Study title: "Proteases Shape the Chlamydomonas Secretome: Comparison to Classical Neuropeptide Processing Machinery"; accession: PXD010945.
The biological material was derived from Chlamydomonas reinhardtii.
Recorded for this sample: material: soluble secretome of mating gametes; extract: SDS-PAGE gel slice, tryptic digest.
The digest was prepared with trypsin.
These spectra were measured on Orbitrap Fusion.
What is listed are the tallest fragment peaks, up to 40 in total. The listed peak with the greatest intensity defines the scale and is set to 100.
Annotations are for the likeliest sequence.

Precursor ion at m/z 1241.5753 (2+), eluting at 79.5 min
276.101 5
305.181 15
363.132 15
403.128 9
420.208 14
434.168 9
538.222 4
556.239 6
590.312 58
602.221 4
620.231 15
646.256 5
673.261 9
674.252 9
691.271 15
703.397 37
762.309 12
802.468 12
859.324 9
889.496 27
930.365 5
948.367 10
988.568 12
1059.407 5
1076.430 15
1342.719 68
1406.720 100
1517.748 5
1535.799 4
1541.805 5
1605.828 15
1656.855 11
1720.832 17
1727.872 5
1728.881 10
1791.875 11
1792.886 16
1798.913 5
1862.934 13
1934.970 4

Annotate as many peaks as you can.
305.18 y3
420.21 y4
590.31 y6
703.40 y7
802.47 y8
889.50 y9
988.57 y10
1406.72 y14
1605.83 y16
1720.83 y17
1791.88 y18
1862.93 y19
620.23 b6
691.27 b7
762.31 b8
948.37 b10
1076.43 b11
1342.72 y14-CH4SO
1517.75 y15-NH3
1541.81 y16-CH4SO
1727.87 y18-CH4SO
1798.91 y19-CH4SO
403.13 b4-H2O
556.24 b6-CH4SO
602.22 b6-H2O
673.26 b7-H2O
674.25 b7-NH3
859.32 b9-H2O
930.37 b10-H2O
1059.41 b11-NH3
276.10 internal M(ox)Q
363.13 internal SM(ox)Q
434.17 internal SM(ox)QA
1728.88 y18-CH4SO 13C
1792.89 y18 13C

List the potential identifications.
GESM(ox)QAAADAQPSSM(ox)VSVIGLDSAK (secure)